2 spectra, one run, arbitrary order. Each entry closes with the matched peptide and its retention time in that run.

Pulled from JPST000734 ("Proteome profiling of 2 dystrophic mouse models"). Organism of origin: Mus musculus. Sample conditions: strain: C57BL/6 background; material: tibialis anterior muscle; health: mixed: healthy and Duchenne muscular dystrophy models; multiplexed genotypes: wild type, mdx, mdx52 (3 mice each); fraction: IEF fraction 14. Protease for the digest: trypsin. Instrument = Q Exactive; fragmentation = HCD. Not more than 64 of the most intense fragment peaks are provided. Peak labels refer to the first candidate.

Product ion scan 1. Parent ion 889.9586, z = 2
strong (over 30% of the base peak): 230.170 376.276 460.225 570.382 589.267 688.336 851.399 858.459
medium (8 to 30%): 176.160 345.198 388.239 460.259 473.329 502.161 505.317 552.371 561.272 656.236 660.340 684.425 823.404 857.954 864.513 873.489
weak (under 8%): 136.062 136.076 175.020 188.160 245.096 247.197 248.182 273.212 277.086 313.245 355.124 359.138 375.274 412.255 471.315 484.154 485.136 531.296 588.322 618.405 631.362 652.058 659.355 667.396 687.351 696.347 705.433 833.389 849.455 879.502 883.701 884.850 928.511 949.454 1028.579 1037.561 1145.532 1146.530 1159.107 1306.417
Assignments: 376.276: y1, 473.329: y2, 570.382: y3, 684.425: y4, 928.511: y6, 345.198: b1, 460.225: b2, 589.267: b3, 688.336: b4, 851.399: b5, 552.371: y3-H2O, 667.396: y4-NH3, 864.513: y6-CH4SO, 833.389: b5-H2O, 1145.532: b8-CH4SO, 561.272: a3, 660.340: a4, 823.404: a5, 857.954: precursor-CH4SO²⁺, 245.096: int. PM[Oxidation], 359.138: int. PM[Oxidation]N, 136.076: imm. Y, 230.170: whole tag
Candidate: [TMT6plex]-DDQ[Deamidated]VYPM[Oxidation]NPPK[TMT6plex]
Assignment confidence: 90%
Alternative assignments: [TMT6plex]-DDQ[Deamidated]VYP[Oxidation]MNPPK[TMT6plex] 5%
Recorded at 34.4 min

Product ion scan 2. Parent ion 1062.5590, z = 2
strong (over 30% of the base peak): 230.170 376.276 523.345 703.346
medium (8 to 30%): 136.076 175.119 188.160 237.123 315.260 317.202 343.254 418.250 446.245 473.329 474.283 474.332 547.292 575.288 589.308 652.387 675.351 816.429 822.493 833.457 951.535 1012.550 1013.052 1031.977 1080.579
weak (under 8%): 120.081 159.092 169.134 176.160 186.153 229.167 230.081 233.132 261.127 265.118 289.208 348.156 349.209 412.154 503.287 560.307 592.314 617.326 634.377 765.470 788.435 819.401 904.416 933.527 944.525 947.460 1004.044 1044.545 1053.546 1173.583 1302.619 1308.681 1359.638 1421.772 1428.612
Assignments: 376.276: y1, 523.345: y2, 652.387: y3, 765.470: y4, 822.493: y5, 951.535: y6, 1080.579: y7, 1308.681: y8, 1421.772: y9, 317.202: b1, 446.245: b2, 575.288: b3, 703.346: b4, 816.429: b5, 1044.545: b6, 1173.583: b7, 1302.619: b8, 1359.638: b9, 634.377: y3-H2O, 933.527: y6-H2O, 289.208: a1, 418.250: a2, 547.292: a3, 675.351: a4, 788.435: a5, 1053.546: precursor-H2O²⁺, 120.081: imm. F, 230.170: whole tag
Candidate: [TMT6plex]-SEEQLK[Succinyl]EEGIEFK[TMT6plex]
Assignment confidence: 90%
Alternative assignments: none in contention
Recorded at 48.7 min